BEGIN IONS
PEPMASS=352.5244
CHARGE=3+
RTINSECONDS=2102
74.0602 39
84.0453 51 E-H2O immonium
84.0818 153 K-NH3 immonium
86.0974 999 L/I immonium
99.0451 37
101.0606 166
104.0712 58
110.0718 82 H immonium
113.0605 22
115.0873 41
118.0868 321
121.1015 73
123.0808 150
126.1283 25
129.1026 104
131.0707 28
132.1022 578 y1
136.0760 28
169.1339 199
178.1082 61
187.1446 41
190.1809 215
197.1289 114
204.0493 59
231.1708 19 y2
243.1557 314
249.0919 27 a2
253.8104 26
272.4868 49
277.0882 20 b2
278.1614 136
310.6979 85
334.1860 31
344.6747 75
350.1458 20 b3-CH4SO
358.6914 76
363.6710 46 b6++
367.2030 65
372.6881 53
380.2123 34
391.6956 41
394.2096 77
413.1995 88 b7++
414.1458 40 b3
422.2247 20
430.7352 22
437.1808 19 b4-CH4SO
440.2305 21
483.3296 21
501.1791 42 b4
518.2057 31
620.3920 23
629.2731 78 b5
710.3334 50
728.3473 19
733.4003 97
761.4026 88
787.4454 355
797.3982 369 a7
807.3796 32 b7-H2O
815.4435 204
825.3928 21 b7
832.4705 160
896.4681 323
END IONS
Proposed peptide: M[Oxidation]EHSKPVVL [0.99]
Theoretical neutral mass: 1054.5481 Da | Explained intensity: 39% | Bond coverage: 7 of 8 | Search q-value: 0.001 | Precursor neutral mass: 1054.551 Da

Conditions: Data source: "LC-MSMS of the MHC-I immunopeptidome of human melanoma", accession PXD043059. The sample comes from Homo sapiens. Sample conditions: extract: MHC class I immunoprecipitated peptides. Note that the peptides were measured with no protease digestion. Spectrometer: orbitrap.